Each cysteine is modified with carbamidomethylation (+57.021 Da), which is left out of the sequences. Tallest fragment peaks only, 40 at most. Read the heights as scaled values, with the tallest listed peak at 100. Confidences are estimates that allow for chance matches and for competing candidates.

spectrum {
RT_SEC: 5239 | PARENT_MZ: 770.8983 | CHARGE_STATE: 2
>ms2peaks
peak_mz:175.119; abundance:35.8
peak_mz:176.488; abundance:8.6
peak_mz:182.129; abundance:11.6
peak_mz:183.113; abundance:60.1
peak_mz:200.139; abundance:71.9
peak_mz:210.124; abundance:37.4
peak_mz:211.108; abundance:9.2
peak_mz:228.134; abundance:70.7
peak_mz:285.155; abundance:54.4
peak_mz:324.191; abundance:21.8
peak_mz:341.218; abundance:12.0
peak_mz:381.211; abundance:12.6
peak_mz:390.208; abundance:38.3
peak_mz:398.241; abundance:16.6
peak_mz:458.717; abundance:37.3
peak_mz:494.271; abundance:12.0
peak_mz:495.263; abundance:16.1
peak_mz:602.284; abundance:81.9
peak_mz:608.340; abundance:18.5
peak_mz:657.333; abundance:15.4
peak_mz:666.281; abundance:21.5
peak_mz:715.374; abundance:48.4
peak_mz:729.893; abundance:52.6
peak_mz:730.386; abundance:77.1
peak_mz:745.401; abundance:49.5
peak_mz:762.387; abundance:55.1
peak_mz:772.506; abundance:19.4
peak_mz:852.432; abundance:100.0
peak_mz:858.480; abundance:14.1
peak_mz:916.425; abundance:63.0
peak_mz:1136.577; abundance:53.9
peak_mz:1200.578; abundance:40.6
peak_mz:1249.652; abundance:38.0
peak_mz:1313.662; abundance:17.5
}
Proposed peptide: QVLGNIHVM(ox)E(me)SQR (very low)
What each peak is: y7-CH4SO 852.432, a2 200.139, b2 228.134, y7 916.425, p-NH3^2 762.387, int LGN 285.155, y10-CH4SO 1136.577, b7-NH3 745.401, y6-CH4SO 715.374, y10 1200.578, y3 390.208, b2-H2O 210.124, y7^2 458.717, y1 175.119, b3-NH3 324.191, b6-NH3 608.340, y11 1313.662, b4 398.241, y11^2 657.333, b4-NH3 381.211, b5-H2O 494.271, b3 341.218, b2-NH3 211.108

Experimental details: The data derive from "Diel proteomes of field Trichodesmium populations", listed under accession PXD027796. Experimental condition: organism: Trichodesmium; material: colonies of mixed morphology; setting: open ocean surface, subtropical Atlantic; extract: SDS protein extract, tryptic digest. The enzyme used for digestion was trypsin. Instrument: Q Exactive HF.